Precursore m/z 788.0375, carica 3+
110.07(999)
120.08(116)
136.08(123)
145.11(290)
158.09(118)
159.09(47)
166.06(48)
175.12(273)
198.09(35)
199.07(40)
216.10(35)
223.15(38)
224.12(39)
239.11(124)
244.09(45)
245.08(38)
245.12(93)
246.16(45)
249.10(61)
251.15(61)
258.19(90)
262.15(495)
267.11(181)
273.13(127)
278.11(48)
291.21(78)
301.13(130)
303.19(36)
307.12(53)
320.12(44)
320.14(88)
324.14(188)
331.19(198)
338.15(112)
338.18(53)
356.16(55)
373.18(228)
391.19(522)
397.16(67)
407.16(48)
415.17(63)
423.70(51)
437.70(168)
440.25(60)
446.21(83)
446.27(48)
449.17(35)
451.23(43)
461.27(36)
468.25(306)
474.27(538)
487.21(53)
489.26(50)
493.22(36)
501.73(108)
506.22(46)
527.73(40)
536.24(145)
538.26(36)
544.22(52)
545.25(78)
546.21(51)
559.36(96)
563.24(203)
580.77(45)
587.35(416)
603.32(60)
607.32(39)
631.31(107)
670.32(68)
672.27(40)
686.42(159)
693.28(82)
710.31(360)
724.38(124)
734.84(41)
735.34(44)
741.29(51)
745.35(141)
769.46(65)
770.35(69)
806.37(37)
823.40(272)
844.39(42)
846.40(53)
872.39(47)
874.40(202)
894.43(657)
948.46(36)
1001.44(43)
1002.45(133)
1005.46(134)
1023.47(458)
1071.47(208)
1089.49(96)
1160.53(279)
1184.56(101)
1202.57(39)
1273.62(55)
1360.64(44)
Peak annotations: 175.12: y_1 +R; 262.15: y_2 +S; 391.19: y_3 +E; 506.22: y_4 +D; 563.24: y_5 +G; 710.31: y_6 +F; 823.40: y_7 +L; 894.43: y_8 +A; 1023.47: y_9 +E; 1160.53: y_10 +H; 580.77: y_10++; 1273.62: y_11 +L; 1360.64: y_12 +S; 331.19: b_1 +(itraq4)-W; 468.25: b_2 +H; 631.31: b_3 +Y; 745.35: b_4 +N; 373.18: b_4++; 874.40: b_5 +E; 437.70: b_5++; 1002.45: b_6 +Q; 501.73: b_6++; 1089.49: b_7 +S; 545.25: b_7++; 1202.57: b_8 +L; 670.32: b_9++ +H; 734.84: b_10++ +E; 770.35: b_11++ +A; 158.09: y_1-NH3; 245.12: y_2-NH3; 546.21: y_5-NH3; 693.28: y_6-NH3; 806.37: y_7-NH3; 1005.46: y_9-H2O; 493.22: b_6-NH3++; 1071.47: b_7-H2O; 536.24: b_7-H2O++; 1184.56: b_8-H2O; 303.19: a_1; 440.25: a_2; 603.32: a_3; 846.40: a_5; 198.09: int. QS-H2O; 216.10: int. QS; 223.15: int. LH-CO; 239.11: int. HE-CO; 244.09: int. NE; 245.08: int. DE; 249.10: int. HE-H2O; 251.15: int. LH; 267.11: int. HE; 273.13: int. HY-CO; 278.11: int. YN; 301.13: int. HY; 320.12: int. FGD; 320.14: int. HEA-H2O; 338.15: int. HEA; 338.18: int. SLH; 407.16: int. YNE; 415.17: int. HYN; 449.17: int. FGDE; 451.23: int. LHEA; 544.22: int. HYNE; 110.07: H immonium; 120.08: F immonium; 136.08: Y immonium; 159.09: W immonium; 145.11: intact tag; 735.34: b_10++ M+1
Possible sequences:
- (itraq4)-WHYNEQSLHEALFGDESR: very high
Formula: C102[13C]3H148N29[15N]O33
Calculated mass: 2361.0896 Da
Backbone bonds with an ion: 17 of 17
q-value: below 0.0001
Protein match: Armadillo repeat-containing protein 12 (Armc12, Q80X86)
Taxon: Mus musculus
Stretches of unproven order: none

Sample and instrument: The sample comes from Mus musculus. Conditions of this sample: material: sperm; itraq mix: Cmtm4 knockout and wild type. Enzymatic digestion was performed using trypsin. Measurements were performed with Q Exactive as the instrument.